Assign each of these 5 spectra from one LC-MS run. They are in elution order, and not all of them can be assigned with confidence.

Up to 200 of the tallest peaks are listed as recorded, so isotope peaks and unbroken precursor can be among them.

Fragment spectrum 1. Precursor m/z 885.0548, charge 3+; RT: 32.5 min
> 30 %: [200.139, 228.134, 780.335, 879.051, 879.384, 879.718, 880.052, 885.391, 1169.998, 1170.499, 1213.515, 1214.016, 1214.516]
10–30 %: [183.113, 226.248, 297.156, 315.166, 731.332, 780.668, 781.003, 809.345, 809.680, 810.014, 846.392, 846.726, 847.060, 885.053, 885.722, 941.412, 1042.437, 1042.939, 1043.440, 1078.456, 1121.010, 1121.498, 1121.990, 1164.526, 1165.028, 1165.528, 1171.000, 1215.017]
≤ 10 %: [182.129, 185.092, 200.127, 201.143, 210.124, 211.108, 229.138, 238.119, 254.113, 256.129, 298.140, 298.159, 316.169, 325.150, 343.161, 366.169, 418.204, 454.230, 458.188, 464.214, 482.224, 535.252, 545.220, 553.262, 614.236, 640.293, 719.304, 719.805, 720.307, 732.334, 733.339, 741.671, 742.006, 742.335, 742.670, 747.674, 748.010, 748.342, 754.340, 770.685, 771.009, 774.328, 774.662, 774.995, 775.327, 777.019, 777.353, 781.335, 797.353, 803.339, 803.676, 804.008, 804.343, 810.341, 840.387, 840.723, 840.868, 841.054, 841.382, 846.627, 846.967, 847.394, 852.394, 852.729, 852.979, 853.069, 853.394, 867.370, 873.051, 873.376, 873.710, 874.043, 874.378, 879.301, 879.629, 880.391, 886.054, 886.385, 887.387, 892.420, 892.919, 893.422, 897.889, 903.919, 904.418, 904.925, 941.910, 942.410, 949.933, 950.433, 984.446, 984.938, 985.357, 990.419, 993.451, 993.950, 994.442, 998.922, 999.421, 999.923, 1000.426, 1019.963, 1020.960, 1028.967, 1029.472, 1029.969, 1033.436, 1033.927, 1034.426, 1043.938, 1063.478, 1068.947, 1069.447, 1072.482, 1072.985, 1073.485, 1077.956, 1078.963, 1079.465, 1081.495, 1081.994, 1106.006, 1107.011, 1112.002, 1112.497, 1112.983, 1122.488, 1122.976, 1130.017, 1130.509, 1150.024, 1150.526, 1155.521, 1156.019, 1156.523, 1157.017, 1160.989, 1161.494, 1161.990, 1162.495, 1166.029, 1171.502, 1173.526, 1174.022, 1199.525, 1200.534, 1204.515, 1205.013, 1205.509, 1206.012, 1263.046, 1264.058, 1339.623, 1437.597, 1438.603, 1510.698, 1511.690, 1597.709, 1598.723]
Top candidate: QVSPSASDSNSRPLNQSS(ph)PSEQDR
Estimated probability: 0.70
Other candidates: QVSPSASDSNSRPLNQS(ph)SPSEQDR (prob. 0.25)
The site of the modification is ambiguous.
Neutral mass: 2652.143 Da
Annotation for the leading candidate: 418.20 y3 | 731.33 y6 | 366.17 y6++ | 985.36 y8 | 614.24 y10++ | 1437.60 y12 | 719.30 y12++ | 797.35 y13++ | 840.87 y14++ | 897.89 y15++ | 941.41 y16++ | 998.92 y17++ | 1042.44 y18++ | 1077.96 y19++ | 1170.00 y21++ | 780.34 y21+++ | 1213.52 y22++ | 809.35 y22+++ | 1263.05 y23++ | 228.13 b2 | 315.17 b3 | 1339.62 y12-H3PO4 | 892.42 y16-H3PO4++ | 949.93 y17-H3PO4++ | 993.45 y18-H3PO4++ | 1033.44 y18-H2O++ | 1033.93 y18-NH3++ | 1028.97 y19-H3PO4++ | 1068.95 y19-H2O++ | 1069.45 y19-NH3++ | 1072.48 y20-H3PO4++ | 1121.01 y21-H3PO4++ | 1160.99 y21-H2O++ | 1161.49 y21-NH3++ | 1164.53 y22-H3PO4++ | 1204.52 y22-H2O++ | 210.12 b2-H2O | 211.11 b2-NH3 | 297.16 b3-H2O | 298.14 b3-NH3 | 482.22 b5-NH3 | 553.26 b6-NH3 | 640.29 b7-NH3 | 754.34 b8-H2O | 1199.53 b12-NH3 | 200.14 a2 | 852.39 precursor-H3PO4+++ | 879.05 precursor-H2O+++ | 885.05 precursor+++ | 185.09 internal SP | 238.12 internal PSA-H2O | 256.13 internal PSA | 343.16 internal SPSA | 458.19 internal PSASD | 545.22 internal PSASDS | 201.14 a2 iso1 | 229.14 b2 iso1 | 298.16 b3-H2O iso1 | 316.17 b3 iso1 | 719.81 y12++ iso1 | 720.31 y12++ iso2 | 732.33 y6 iso1 | 733.34 y6 iso2 | 780.67 y21+++ iso1 | 781.00 y21+++ iso2 | 781.34 y21+++ iso3 | 809.68 y22+++ iso1 | 810.01 y22+++ iso2 | 810.34 y22+++ iso3 | 852.73 precursor-H3PO4+++ iso1 | 853.07 precursor-H3PO4+++ iso2 | 879.38 precursor-H2O+++ iso1 | 879.72 precursor-H2O+++ iso2 | 880.05 precursor-H2O+++ iso3 | 885.39 precursor+++ iso1 | 885.72 precursor+++ iso2 | 886.05 precursor+++ iso3 | 892.92 y16-H3PO4++ iso1 | 893.42 y16-H3PO4++ iso2 | 941.91 y16++ iso1 | 942.41 y16++ iso2 | 950.43 y17-H3PO4++ iso1 | 993.95 y18-H3PO4++ iso1 | 999.42 y17++ iso1 | 999.92 y17++ iso2 | 1000.43 y17++ iso3 | 1029.47 y19-H3PO4++ iso1 | 1029.97 y19-H3PO4++ iso2 | 1034.43 y18-NH3++ iso1 | 1042.94 y18++ iso1 | 1043.44 y18++ iso2 | 1043.94 y18++ iso3 | 1072.99 y20-H3PO4++ iso1 | 1073.49 y20-H3PO4++ iso2 | 1078.46 y19++ iso1 | 1078.96 y19++ iso2 | 1079.47 y19++ iso3 | 1161.99 y21-NH3++ iso1 | 1162.50 y21-NH3++ iso2 | 1165.03 y22-H3PO4++ iso1 | 1165.53 y22-H3PO4++ iso2 | 1166.03 y22-H3PO4++ iso3 | 1170.50 y21++ iso1 | 1171.00 y21++ iso2 | 1171.50 y21++ iso3 | 1200.53 b12-NH3 iso1 | 1205.01 y22-H2O++ iso1 | 1205.51 y22-H2O++ iso2 | 1206.01 y22-H2O++ iso3 | 1214.02 y22++ iso1 | 1214.52 y22++ iso2 | 1215.02 y22++ iso3 | 1438.60 y12 iso1

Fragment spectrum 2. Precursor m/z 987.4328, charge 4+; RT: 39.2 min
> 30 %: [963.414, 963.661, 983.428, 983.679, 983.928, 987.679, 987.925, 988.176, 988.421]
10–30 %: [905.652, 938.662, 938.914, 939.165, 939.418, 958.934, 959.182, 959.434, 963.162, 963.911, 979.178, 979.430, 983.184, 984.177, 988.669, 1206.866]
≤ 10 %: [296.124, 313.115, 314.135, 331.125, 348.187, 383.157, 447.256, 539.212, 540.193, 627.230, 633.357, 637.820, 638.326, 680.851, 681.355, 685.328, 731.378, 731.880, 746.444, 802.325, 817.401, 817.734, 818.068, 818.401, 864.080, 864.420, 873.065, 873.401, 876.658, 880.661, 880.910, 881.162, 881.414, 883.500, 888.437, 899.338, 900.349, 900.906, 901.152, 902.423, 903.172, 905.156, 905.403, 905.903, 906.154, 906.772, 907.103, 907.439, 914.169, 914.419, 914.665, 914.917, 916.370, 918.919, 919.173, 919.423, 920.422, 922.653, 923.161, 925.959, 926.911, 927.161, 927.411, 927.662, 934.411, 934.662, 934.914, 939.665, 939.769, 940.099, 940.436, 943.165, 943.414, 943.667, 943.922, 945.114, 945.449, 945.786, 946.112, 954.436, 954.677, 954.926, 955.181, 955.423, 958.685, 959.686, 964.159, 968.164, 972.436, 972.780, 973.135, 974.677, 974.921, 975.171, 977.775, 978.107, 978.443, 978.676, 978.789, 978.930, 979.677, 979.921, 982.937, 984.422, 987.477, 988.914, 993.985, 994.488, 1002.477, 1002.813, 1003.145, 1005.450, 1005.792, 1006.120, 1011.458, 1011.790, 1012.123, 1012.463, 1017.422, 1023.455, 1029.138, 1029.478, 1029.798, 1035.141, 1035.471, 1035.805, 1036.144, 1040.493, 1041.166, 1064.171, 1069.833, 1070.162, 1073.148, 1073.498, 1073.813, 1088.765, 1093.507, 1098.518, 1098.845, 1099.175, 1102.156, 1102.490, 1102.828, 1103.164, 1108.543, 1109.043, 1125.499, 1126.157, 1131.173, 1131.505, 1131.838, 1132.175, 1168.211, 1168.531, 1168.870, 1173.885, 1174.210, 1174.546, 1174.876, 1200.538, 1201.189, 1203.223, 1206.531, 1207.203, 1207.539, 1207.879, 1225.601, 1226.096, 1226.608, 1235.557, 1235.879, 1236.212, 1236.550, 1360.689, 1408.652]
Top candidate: QDSPESSNATNGAAS(ph)PHASAHSATETPNHEHLSVVNSK
Estimated probability: 0.80
Other candidates: anything else (prob. 0.20)
Neutral mass: 3945.702 Da
Annotation: 348.19 y3 | 447.26 y4 | 633.36 y6 | 746.44 y7 | 883.50 y8 | 1360.69 y12 | 680.85 y12++ | 731.38 y13++ | 993.99 y18++ | 1108.54 y21++ | 1225.60 y23++ | 817.40 y23+++ | 873.07 y24+++ | 1408.65 y27++ | 955.42 y37++++ | 331.13 b3 | 916.37 b9 | 1017.42 b10 | 313.12 b3-H2O | 539.21 b5-H2O | 540.19 b5-NH3 | 627.23 b6-NH3 | 899.34 b9-NH3 | 982.94 precursor-H2O++++ | 983.18 precursor-NH3++++ | 681.36 y12++ iso1 | 731.88 y13++ iso1 | 817.73 y23+++ iso1 | 818.07 y23+++ iso2 | 818.40 y23+++ iso3 | 873.40 y24+++ iso1 | 900.35 b9-NH3 iso1 | 983.43 precursor-NH3++++ iso1 | 983.68 precursor-NH3++++ iso2 | 983.93 precursor-NH3++++ iso3 | 994.49 y18++ iso1 | 1109.04 y21++ iso1 | 1226.10 y23++ iso1 | 1226.61 y23++ iso2

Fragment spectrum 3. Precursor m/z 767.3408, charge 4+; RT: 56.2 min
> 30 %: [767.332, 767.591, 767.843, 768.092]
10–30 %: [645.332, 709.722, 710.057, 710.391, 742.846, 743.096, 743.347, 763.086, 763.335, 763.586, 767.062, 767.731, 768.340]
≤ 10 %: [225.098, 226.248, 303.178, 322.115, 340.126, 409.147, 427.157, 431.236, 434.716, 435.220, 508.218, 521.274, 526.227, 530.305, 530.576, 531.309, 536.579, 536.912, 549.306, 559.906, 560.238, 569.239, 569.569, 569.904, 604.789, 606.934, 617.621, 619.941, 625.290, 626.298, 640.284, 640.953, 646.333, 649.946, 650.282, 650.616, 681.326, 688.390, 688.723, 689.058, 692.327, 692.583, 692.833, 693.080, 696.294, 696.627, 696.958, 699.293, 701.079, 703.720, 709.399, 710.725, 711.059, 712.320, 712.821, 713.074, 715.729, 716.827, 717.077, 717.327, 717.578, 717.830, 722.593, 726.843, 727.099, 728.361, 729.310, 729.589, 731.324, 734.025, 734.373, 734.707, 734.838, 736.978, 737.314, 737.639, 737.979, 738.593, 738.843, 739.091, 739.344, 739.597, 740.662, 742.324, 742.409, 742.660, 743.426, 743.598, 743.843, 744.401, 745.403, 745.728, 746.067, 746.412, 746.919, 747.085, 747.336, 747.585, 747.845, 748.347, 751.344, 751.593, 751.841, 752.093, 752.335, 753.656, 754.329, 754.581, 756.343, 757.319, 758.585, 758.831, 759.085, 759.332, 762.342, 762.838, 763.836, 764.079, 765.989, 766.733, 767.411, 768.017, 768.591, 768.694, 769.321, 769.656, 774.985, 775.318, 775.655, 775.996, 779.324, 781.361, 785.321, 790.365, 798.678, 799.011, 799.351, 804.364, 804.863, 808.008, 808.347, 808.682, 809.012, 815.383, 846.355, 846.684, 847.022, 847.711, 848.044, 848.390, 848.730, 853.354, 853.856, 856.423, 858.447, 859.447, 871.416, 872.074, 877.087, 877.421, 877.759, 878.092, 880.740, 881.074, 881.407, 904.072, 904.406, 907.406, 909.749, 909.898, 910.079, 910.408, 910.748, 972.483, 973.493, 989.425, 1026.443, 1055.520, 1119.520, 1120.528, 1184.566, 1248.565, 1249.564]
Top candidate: SDHSVVSRPSSS(ph)FDHIEM(ox)NNVDVQQR
Estimated probability: 0.30
Other candidates: SDHSVVSRPSS(ph)SFDHIEM(ox)NNVDVQQR (prob. 0.30); SDHSVVSRPS(ph)SSFDHIEM(ox)NNVDVQQR (prob. 0.25); SDHSVVS(ph)RPSSSFDHIEM(ox)NNVDVQQR (prob. 0.10)
The site of the modification is ambiguous.
Neutral mass: 3065.334 Da
Annotation for the leading candidate: 303.18 y2 | 431.24 y3 | 530.31 y4 | 645.33 y5 | 744.40 y6 | 858.45 y7 | 972.48 y8 | 1119.52 y9 | 1248.57 y10 | 681.33 y11++ | 847.71 y21+++ | 880.74 y22+++ | 909.75 y23+++ | 716.83 y24++++ | 340.13 b3 | 427.16 b4 | 526.23 b5 | 625.29 b6 | 712.32 b7 | 434.72 b8++ | 853.35 b15++ | 569.24 b15+++ | 909.90 b16++ | 606.93 b16+++ | 649.95 b17+++ | 736.98 b19+++ | 774.99 b20+++ | 808.01 b21+++ | 846.36 b22+++ | 1055.52 y9-CH4SO | 1184.57 y10-CH4SO | 322.12 b3-H2O | 409.15 b4-H2O | 508.22 b5-H2O | 604.79 b12-H3PO4++ | 804.36 b15-H3PO4++ | 742.85 precursor-H3PO4++++ | 751.34 precursor-CH4SO++++ | 762.84 precursor-H2O++++ | 763.09 precursor-NH3++++ | 435.22 b8++ iso1 | 531.31 y4 iso1 | 569.57 b15+++ iso1 | 569.90 b15+++ iso2 | 626.30 b6 iso1 | 646.33 y5 iso1 | 650.28 b17+++ iso1 | 650.62 b17+++ iso2 | 717.08 y24++++ iso1 | 717.33 y24++++ iso2 | 717.58 y24++++ iso3 | 737.31 b19+++ iso1 | 743.10 precursor-H3PO4++++ iso1 | 743.35 precursor-H3PO4++++ iso2 | 743.60 precursor-H3PO4++++ iso3 | 745.40 y6 iso1 | 751.59 precursor-CH4SO++++ iso1 | 751.84 precursor-CH4SO++++ iso2 | 752.09 precursor-CH4SO++++ iso3 | 763.34 precursor-NH3++++ iso1 | 763.59 precursor-NH3++++ iso2 | 763.84 precursor-NH3++++ iso3 | 775.32 b20+++ iso1 | 775.66 b20+++ iso2 | 776.00 b20+++ iso3 | 804.86 b15-H3PO4++ iso1 | 808.35 b21+++ iso1 | 808.68 b21+++ iso2 | 809.01 b21+++ iso3 | 846.68 b22+++ iso1 | 847.02 b22+++ iso2 | 848.04 y21+++ iso1 | 853.86 b15++ iso1 | 859.45 y7 iso1 | 881.07 y22+++ iso1 | 881.41 y22+++ iso2 | 910.08 y23+++ iso1 | 910.41 y23+++ iso2 | 910.75 y23+++ iso3 | 973.49 y8 iso1 | 1120.53 y9 iso1 | 1249.56 y10 iso1

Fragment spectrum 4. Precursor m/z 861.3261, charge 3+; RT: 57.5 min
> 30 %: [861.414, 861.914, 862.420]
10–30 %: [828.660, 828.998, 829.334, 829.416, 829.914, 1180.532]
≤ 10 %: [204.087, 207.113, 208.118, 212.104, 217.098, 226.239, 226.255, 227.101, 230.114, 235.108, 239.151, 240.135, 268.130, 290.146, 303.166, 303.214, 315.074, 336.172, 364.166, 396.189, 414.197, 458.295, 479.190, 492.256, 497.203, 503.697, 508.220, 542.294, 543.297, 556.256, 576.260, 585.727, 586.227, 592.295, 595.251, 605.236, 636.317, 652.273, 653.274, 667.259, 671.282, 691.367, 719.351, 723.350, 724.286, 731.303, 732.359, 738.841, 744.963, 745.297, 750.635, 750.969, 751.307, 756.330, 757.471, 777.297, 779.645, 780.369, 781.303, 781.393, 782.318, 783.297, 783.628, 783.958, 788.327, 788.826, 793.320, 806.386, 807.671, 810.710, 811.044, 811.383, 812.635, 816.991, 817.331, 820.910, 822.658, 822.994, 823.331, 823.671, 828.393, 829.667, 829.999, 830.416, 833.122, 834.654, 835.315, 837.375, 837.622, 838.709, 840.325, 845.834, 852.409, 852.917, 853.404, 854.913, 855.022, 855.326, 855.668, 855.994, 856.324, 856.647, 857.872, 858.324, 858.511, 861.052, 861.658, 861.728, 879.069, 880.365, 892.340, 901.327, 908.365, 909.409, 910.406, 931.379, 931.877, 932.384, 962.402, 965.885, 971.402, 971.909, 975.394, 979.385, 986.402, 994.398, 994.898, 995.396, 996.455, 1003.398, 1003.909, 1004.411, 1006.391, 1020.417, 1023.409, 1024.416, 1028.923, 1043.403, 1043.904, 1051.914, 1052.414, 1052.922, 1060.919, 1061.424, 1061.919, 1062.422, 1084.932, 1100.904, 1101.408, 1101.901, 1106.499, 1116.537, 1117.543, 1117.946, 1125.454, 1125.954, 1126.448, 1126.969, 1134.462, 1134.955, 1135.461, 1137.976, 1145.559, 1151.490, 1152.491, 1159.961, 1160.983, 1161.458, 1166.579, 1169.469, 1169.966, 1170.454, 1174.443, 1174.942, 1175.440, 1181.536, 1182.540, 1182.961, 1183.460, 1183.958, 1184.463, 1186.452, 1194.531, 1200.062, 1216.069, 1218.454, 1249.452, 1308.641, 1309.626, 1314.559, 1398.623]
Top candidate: FSFDGS(ph)GNDNYM(ox)NQEGSSMDRK
Estimated probability: 0.99
Error: +1.6 ppm | Neutral mass: 2580.956 Da
Annotation: 303.21 y2 | 636.32 y5 | 723.35 y6 | 780.37 y7 | 909.41 y8 | 576.26 y10++ | 731.30 y12++ | 788.33 y13++ | 845.83 y14++ | 931.38 y16++ | 1043.40 y18++ | 1100.90 y19++ | 1174.44 y20++ | 783.30 y20+++ | 235.11 b2 | 497.20 b4 | 1218.45 b21++ | 756.33 y13-CH4SO++ | 965.89 y17-H3PO4++ | 994.40 y18-H3PO4++ | 1051.91 y19-H3PO4++ | 1125.45 y20-H3PO4++ | 217.10 b2-H2O | 364.17 b3-H2O | 479.19 b4-H2O | 1186.45 b11-H3PO4 | 207.11 a2 | 828.66 precursor-H3PO4+++ | 855.33 precursor-H2O+++ | 208.12 a2 iso1 | 783.63 y20+++ iso1 | 783.96 y20+++ iso2 | 788.83 y13++ iso1 | 829.00 precursor-H3PO4+++ iso1 | 829.33 precursor-H3PO4+++ iso2 | 829.67 precursor-H3PO4+++ iso3 | 910.41 y8 iso1 | 931.88 y16++ iso1 | 932.38 y16++ iso2 | 994.90 y18-H3PO4++ iso1 | 995.40 y18-H3PO4++ iso2 | 1043.90 y18++ iso1 | 1052.41 y19-H3PO4++ iso1 | 1052.92 y19-H3PO4++ iso2 | 1101.41 y19++ iso1 | 1101.90 y19++ iso2 | 1125.95 y20-H3PO4++ iso1 | 1126.45 y20-H3PO4++ iso2 | 1174.94 y20++ iso1 | 1175.44 y20++ iso2

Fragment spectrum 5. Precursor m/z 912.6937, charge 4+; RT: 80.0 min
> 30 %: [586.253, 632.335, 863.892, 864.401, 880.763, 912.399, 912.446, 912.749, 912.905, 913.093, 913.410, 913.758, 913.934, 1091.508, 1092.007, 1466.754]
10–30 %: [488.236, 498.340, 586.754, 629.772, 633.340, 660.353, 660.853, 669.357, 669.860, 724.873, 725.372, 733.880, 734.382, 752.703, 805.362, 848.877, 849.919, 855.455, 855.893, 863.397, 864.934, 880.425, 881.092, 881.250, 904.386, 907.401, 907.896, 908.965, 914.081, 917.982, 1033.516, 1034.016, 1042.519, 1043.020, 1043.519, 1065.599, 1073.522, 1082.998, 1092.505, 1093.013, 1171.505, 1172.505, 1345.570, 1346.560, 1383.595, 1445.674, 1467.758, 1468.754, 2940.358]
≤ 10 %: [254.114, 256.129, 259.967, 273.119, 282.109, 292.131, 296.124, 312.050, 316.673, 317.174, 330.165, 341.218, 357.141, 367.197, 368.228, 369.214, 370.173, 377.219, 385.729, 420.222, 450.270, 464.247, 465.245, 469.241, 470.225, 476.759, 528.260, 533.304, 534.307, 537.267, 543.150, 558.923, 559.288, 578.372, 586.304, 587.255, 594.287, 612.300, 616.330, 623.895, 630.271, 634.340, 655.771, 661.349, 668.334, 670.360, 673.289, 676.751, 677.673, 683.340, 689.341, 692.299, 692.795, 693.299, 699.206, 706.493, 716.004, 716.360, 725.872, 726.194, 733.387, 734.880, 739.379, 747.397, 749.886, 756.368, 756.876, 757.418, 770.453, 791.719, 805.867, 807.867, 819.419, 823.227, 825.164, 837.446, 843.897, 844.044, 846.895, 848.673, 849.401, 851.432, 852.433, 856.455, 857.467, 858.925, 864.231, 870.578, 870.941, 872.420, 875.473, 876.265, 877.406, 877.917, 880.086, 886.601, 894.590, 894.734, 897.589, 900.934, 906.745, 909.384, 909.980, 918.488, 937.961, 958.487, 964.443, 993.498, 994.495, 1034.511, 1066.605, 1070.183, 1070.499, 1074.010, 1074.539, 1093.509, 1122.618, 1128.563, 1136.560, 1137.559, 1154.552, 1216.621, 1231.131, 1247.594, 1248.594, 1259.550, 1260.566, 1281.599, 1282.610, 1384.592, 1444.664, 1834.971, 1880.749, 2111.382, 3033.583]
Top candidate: SESALKPAAPIGNTEPGTLPSGAGVSSPSSS(ph)TPASTTR
Estimated probability: 0.30
Other candidates: SESALKPAAPIGNTEPGTLPSGAGVSSPSS(ph)STPASTTR (prob. 0.30); SESALKPAAPIGNTEPGTLPSGAGVSSPS(ph)SSTPASTTR (prob. 0.25)
The site of the modification is ambiguous.
Neutral mass: 3646.746 Da
Annotation for the leading candidate: 377.22 y3 | 464.25 y4 | 632.34 y6 | 316.67 y6++ | 733.39 y7 | 367.20 y7++ | 1171.51 y11 | 586.25 y11++ | 629.77 y12++ | 1345.57 y13 | 673.29 y13++ | 907.40 y19++ | 1091.51 y23++ | 488.24 b5 | 616.33 b6 | 855.46 b9 | 476.76 b10++ | 1065.60 b11 | 533.30 b11++ | 1122.62 b12 | 669.36 b14++ | 1466.75 b15 | 733.88 b15++ | 1834.97 b19 | 917.98 b19++ | 716.36 y7-NH3 | 1073.52 y11-H3PO4 | 537.27 y11-H3PO4++ | 1247.59 y13-H3PO4 | 1042.52 y23-H3PO4++ | 1083.00 y23-NH3++ | 357.14 b4-H2O | 470.23 b5-H2O | 837.45 b9-H2O | 660.35 b14-H2O++ | 724.87 b15-H2O++ | 852.43 b18-H2O++ | 908.97 b19-H2O++ | 256.13 internal PGT | 273.12 internal GNT | 368.23 internal KPAA | 369.21 internal PGTL | 370.17 internal PSGAG | 450.27 internal PAAPI | 469.24 internal PSGAGV | 612.30 internal PIGNTE | 586.75 y11++ iso1 | 587.26 y11++ iso2 | 630.27 y12++ iso1 | 633.34 y6 iso1 | 634.34 y6 iso2 | 660.85 b14-H2O++ iso1 | 669.86 b14++ iso1 | 670.36 b14++ iso2 | 725.37 b15-H2O++ iso1 | 725.87 b15-H2O++ iso2 | 734.38 b15++ iso1 | 734.88 b15++ iso2 | 856.46 b9 iso1 | 907.90 y19++ iso1 | 918.49 b19++ iso1 | 1043.02 y23-H3PO4++ iso1 | 1043.52 y23-H3PO4++ iso2 | 1066.61 b11 iso1 | 1092.01 y23++ iso1 | 1092.51 y23++ iso2 | 1093.01 y23++ iso3 | 1172.51 y11 iso1 | 1248.59 y13-H3PO4 iso1 | 1467.76 b15 iso1 | 1468.75 b15 iso2

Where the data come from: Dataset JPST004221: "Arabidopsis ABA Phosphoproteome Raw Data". Taxon: Arabidopsis thaliana. The study tracks how the Arabidopsis phosphoproteome responds to abscisic acid over time in shoots and roots. Two-week-old wild-type Col-0 seedlings were treated with 50 µM ABA for 0, 15, 30 and 90 min, with three independent biological replicates per condition. Sample conditions: strain: Col-0; genotype: wild type; material: shoot; treatment: abscisic acid (ABA); dose: 50 µM; time: 90 min; extract: phosphopeptide enrichment (HAMMOC). Digestion: trypsin. Precursors were fragmented using HCD; instrument: Q Exactive.